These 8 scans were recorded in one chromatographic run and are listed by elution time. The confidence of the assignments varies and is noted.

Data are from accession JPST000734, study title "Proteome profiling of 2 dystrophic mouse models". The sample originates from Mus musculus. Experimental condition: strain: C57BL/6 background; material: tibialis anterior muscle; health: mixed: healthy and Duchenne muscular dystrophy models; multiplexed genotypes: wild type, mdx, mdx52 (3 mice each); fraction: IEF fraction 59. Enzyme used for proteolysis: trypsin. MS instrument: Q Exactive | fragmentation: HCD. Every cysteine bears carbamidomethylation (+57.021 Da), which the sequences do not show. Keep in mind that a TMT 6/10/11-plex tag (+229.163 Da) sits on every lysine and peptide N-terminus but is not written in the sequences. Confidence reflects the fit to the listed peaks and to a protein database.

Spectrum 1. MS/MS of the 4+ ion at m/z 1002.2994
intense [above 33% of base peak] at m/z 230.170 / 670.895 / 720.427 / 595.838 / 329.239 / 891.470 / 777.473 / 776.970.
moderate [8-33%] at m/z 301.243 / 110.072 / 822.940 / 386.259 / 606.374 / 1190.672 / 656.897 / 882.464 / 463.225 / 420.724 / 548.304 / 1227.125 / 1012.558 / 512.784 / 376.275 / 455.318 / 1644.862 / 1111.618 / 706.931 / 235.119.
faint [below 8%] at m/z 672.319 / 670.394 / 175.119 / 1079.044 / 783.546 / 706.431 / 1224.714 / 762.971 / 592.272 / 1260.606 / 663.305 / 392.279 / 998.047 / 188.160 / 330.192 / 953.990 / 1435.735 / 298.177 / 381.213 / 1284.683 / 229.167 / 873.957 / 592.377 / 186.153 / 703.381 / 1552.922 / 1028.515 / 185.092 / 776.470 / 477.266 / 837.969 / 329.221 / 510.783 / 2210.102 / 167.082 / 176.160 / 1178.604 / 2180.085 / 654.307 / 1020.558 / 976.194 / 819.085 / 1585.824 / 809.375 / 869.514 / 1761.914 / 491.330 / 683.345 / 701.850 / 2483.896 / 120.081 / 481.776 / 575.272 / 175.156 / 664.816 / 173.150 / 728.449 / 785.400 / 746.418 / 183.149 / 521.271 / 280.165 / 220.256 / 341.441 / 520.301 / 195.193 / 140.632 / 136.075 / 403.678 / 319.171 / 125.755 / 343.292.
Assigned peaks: {"110.072": "immonium H", "167.082": "internal PS-H2O", "175.119": "y1", "185.092": "internal PS", "230.170": "cleaved tag", "235.119": "internal HP", "280.165": "internal LPS-H2O", "298.177": "internal LPS", "301.243": "a1", "319.171": "y3", "329.239": "b1", "392.279": "b3 2+", "455.318": "internal PK", "463.225": "y5", "491.330": "b5 2+", "510.783": "y8 2+", "592.272": "y6", "595.838": "y10 2+", "606.374": "b7 2+", "663.305": "y7", "670.895": "b8 2+", "720.427": "b9 2+", "776.970": "b10 2+", "777.473": "b10 2+ 13C", "783.546": "b3", "822.940": "y14 2+", "882.464": "y15-H2O 2+", "891.470": "y15 2+", "1020.558": "y8", "1178.604": "y21 2+", "1190.672": "y10", "1227.125": "y22 2+", "1552.922": "b10", "1644.862": "y14"}
Top candidate: VPKPTTEEVLPSLTSADHPLEDGLKAESGGSR selected as M+1
Estimated confidence: confident, 99%

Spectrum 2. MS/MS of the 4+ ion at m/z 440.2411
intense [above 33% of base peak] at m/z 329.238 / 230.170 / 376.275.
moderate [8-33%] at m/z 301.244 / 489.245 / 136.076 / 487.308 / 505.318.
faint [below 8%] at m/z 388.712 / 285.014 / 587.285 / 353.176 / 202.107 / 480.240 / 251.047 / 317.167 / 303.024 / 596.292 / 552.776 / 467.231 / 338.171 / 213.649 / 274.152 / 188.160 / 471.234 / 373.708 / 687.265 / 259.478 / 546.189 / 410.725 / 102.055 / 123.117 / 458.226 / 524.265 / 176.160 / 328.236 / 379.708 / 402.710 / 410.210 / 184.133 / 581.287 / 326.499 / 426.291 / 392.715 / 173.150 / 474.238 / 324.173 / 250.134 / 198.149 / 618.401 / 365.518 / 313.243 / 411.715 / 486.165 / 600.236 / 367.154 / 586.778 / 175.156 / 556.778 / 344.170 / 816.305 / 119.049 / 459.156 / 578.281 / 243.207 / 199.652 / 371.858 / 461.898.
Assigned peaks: {"102.055": "immonium E", "136.076": "immonium Y", "230.170": "cleaved tag", "301.244": "a1", "329.238": "b1", "376.275": "y1", "426.291": "b2", "487.308": "y2-H2O", "505.318": "y2", "524.265": "y6 2+", "618.401": "y3"}
Top candidate: VPPSTVEYLEK with a calcium ion in place of two protons (+37.947 Da) (unlocalised)
Estimated confidence: fairly confident, 90%

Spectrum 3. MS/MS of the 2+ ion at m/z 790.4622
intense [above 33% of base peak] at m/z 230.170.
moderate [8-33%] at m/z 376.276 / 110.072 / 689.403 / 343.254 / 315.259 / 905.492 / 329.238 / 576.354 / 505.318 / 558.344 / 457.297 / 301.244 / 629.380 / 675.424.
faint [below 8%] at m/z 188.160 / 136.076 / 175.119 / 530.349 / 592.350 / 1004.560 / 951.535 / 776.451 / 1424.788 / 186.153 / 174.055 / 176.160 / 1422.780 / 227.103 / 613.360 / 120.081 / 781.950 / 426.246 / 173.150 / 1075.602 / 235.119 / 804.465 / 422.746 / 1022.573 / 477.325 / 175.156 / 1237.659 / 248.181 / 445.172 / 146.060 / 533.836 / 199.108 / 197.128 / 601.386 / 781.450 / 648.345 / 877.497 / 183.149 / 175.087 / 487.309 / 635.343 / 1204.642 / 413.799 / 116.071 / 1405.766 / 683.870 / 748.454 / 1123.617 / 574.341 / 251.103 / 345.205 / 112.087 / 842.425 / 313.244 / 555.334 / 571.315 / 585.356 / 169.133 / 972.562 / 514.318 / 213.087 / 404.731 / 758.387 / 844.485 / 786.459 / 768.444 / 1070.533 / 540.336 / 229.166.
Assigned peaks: {"120.081": "immonium F", "230.170": "cleaved tag", "315.259": "a1", "343.254": "b1", "376.276": "y1", "457.297": "b2", "487.309": "y2-H2O", "505.318": "y2", "530.349": "a3", "540.336": "b3-H2O", "558.344": "b3", "576.354": "y3", "601.386": "a4", "629.380": "b4", "675.424": "y4", "748.454": "a5", "776.451": "b5", "781.450": "precursor-H2O 2+", "781.950": "precursor-NH3 2+", "786.459": "y5-H2O", "804.465": "y5", "877.497": "a6", "905.492": "b6", "951.535": "y6", "1004.560": "b7", "1022.573": "y7", "1075.602": "b8", "1123.617": "y8", "1204.642": "b9", "1237.659": "y9"}
Top candidate: LNTAFEVAEK
Estimated confidence: confident, 99%

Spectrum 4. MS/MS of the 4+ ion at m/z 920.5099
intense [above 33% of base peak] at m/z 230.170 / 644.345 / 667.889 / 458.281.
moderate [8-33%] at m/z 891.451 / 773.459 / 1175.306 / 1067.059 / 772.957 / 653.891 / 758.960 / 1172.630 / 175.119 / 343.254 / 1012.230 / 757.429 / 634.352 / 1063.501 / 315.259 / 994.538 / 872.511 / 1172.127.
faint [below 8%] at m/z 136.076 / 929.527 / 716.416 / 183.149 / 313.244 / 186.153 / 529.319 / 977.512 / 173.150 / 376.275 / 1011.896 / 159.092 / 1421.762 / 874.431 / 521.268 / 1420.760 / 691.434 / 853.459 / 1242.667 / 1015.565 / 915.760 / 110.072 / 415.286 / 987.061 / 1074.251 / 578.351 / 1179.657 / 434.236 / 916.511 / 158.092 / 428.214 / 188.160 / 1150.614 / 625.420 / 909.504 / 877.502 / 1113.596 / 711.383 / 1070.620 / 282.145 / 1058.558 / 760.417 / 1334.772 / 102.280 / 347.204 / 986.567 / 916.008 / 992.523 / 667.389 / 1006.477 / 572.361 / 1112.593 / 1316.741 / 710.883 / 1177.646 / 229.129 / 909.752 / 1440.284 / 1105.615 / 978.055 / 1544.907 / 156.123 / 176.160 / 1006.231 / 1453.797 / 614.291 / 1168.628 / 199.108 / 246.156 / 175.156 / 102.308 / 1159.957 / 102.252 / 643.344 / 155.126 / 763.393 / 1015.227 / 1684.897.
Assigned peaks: {"136.076": "immonium Y", "158.092": "y1-NH3", "159.092": "immonium W", "175.119": "y1", "199.108": "internal PT", "229.129": "y2-NH3", "230.170": "cleaved tag", "246.156": "y2", "315.259": "a1", "343.254": "b1", "347.204": "y3", "415.286": "internal GK", "428.214": "internal PTTQ", "434.236": "y4", "458.281": "b2", "521.268": "y5", "529.319": "b3", "578.351": "internal YGK", "614.291": "internal PTTQW", "625.420": "internal GKPI", "634.352": "y6", "644.345": "b4", "667.889": "b8 2+", "691.434": "internal IYGK", "710.883": "y11 2+", "711.383": "y11 2+ 13C", "716.416": "b9 2+", "757.429": "b5", "760.417": "y12 2+", "763.393": "y7", "772.957": "b10 2+", "773.459": "b10 2+ 13C", "853.459": "y13 2+", "874.431": "y8-NH3", "891.451": "y8", "915.760": "precursor-NH3 4+", "916.008": "precursor-NH3 4+ 13C", "929.527": "b19 3+", "977.512": "b7", "978.055": "b14-NH3 2+", "986.567": "b14 2+", "987.061": "b14 2+ 13C", "1006.477": "y9", "1011.896": "y23 3+", "1012.230": "y23 3+ 13C", "1015.227": "b21 3+", "1015.565": "b21 3+ 13C", "1063.501": "y10", "1067.059": "y17 2+", "1172.127": "y19 2+", "1172.630": "y19 2+ 13C", "1334.772": "b8", "1420.760": "y11", "1421.762": "y11 13C", "1544.907": "b10"}
Top candidate: IDADIYGKPIPTTQWVKGDQELSSTAR selected as M+2
Estimated confidence: confident, 99%

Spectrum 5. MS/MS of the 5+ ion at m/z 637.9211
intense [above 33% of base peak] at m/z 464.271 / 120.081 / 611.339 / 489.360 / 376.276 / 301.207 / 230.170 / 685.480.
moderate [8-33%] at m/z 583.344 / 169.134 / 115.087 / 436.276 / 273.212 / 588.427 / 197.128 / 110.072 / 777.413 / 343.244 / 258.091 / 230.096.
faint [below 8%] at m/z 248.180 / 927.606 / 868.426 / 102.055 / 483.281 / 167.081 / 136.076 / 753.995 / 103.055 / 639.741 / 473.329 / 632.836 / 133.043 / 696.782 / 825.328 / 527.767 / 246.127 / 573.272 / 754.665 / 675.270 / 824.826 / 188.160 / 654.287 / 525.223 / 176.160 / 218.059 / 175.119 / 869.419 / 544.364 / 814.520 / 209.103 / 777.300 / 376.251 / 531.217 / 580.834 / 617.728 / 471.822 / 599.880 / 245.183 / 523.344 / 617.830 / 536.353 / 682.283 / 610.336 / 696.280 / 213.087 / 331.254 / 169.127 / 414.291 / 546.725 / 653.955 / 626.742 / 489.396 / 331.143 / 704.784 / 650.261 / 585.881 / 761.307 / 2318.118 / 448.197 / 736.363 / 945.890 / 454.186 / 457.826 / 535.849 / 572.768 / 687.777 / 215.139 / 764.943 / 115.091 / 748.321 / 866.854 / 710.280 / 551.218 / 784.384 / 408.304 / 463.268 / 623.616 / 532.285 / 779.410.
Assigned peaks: {"102.055": "immonium E", "110.072": "immonium H", "120.081": "immonium F", "133.043": "immonium C(cam)", "136.076": "immonium Y", "169.134": "internal PV-CO", "197.128": "internal PV", "209.103": "internal HA", "218.059": "internal GC", "230.096": "internal PC-CO", "230.170": "cleaved tag", "245.183": "y2 2+", "258.091": "internal PC", "273.212": "a1", "301.207": "b1", "331.143": "internal CIG", "343.244": "y4 2+", "376.276": "y1", "436.276": "a2", "454.186": "internal GCVH", "464.271": "b2", "489.360": "y2", "532.285": "y7-NH3 2+", "583.344": "a3", "588.427": "y3", "611.339": "b3", "632.836": "y9 2+", "685.480": "y4", "784.384": "y12 2+", "814.520": "y5", "868.426": "b5", "927.606": "y6"}
Top candidate: AYFPCIGCVHAISTDSPDLEPVLK with a calcium ion in place of two protons (+37.947 Da); the site is not settled
Estimated confidence: fairly confident, 90%

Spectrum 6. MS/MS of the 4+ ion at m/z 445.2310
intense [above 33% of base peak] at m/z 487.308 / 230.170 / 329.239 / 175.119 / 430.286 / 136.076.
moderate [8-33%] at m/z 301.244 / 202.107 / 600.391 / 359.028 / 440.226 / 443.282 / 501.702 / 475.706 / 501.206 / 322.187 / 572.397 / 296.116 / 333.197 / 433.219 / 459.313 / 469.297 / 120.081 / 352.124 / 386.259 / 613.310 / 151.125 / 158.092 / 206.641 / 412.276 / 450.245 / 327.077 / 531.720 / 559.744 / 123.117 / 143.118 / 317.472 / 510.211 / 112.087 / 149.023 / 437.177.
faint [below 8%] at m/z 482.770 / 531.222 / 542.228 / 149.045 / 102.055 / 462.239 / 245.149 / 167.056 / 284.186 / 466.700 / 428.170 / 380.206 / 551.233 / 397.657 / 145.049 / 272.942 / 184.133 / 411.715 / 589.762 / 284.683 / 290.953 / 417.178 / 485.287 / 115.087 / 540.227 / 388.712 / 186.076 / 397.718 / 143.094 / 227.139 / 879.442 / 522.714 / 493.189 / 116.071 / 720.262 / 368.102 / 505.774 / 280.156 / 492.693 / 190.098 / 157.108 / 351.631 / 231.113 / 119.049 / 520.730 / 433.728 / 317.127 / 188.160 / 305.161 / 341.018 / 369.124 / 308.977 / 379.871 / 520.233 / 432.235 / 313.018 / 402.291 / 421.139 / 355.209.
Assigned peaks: {"102.055": "immonium E", "112.087": "immonium R-NH3", "120.081": "immonium F", "136.076": "immonium Y", "157.108": "y1-H2O", "158.092": "y1-NH3", "175.119": "y1", "230.170": "cleaved tag", "301.244": "a1", "305.161": "y2-NH3", "322.187": "y2", "329.239": "b1", "402.291": "a2", "412.276": "b2-H2O", "430.286": "b2", "432.235": "y3-H2O", "433.219": "y3-NH3", "450.245": "y3", "459.313": "a3", "469.297": "b3-H2O", "487.308": "b3", "531.222": "y8-H2O 2+", "540.227": "y8 2+", "572.397": "a4", "589.762": "y9 2+", "600.391": "b4", "613.310": "y4"}
Top candidate: VTGLVEGLEYQFR plus a calcium ion in place of two protons (+37.947 Da), site not determined
Estimated confidence: fairly confident, 90%

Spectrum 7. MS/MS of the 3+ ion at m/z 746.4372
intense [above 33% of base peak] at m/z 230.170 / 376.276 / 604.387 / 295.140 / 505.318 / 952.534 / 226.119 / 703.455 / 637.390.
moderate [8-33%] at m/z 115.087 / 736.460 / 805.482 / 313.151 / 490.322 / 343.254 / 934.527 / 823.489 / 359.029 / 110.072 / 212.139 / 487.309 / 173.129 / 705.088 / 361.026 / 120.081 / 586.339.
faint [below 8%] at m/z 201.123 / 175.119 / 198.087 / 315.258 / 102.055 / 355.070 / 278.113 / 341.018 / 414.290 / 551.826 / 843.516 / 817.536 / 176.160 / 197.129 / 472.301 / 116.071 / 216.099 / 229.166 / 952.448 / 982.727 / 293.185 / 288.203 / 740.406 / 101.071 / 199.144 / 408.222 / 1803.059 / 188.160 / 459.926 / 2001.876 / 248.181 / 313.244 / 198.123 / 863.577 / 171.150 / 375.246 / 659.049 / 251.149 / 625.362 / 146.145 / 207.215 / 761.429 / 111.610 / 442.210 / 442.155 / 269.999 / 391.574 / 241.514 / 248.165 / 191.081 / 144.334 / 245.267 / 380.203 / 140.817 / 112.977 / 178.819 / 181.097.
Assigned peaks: {"102.055": "immonium E", "120.081": "immonium F", "171.150": "internal VV-CO", "173.129": "internal SI-CO", "199.144": "internal VV", "201.123": "internal SI", "230.170": "cleaved tag", "315.258": "a1", "343.254": "b1", "376.276": "y1", "487.309": "y2-H2O", "490.322": "b2", "505.318": "y2", "604.387": "y3", "637.390": "b3", "703.455": "y4", "736.460": "b4", "805.482": "b5-H2O", "823.489": "b5", "934.527": "b6-H2O", "952.534": "b6"}
Top candidate: LFFVSEPQ[Deamidated]SIRVVEK
Estimated confidence: leaning, 75%
Also possible: LFFVSEPQSIRVVEK selected as M+1 (doubtful, 10%)

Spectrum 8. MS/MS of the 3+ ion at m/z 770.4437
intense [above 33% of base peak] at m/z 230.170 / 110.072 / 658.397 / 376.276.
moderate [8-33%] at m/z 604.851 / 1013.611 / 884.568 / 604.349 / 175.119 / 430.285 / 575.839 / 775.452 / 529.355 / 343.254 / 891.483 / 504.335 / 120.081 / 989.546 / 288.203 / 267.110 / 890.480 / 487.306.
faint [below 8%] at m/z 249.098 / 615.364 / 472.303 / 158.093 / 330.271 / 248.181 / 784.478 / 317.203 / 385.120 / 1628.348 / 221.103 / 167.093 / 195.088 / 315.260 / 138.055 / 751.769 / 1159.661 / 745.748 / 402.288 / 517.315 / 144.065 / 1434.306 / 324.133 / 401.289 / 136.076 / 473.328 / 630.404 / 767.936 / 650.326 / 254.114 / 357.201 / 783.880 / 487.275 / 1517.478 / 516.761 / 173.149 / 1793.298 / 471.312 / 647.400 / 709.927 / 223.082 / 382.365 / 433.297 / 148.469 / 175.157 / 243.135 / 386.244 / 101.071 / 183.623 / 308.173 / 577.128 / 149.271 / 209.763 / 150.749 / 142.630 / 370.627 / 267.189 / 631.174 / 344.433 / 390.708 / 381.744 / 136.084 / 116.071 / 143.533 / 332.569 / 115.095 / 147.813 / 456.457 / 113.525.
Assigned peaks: {"101.071": "immonium Q", "110.072": "immonium H", "167.093": "internal HG-CO", "195.088": "internal HG", "230.170": "cleaved tag", "243.135": "internal EI", "249.098": "internal EH-H2O", "267.110": "internal EH", "308.173": "internal HGL", "317.203": "b1", "324.133": "internal EHG", "376.276": "y1", "402.288": "a2", "430.285": "b2", "487.306": "y2-NH3", "504.335": "y2", "529.355": "b3", "575.839": "b8 2+", "604.349": "b9 2+", "604.851": "b9 2+ 13C", "615.364": "y3-NH3", "630.404": "a4", "658.397": "b4", "767.936": "b12 2+", "775.452": "y4", "884.568": "b6", "890.480": "y5", "989.546": "y6", "1013.611": "b7", "1159.661": "y8"}
Top candidate: SLVEIIEHGLVDE[Methyl]QQK
Estimated confidence: fairly confident, 90%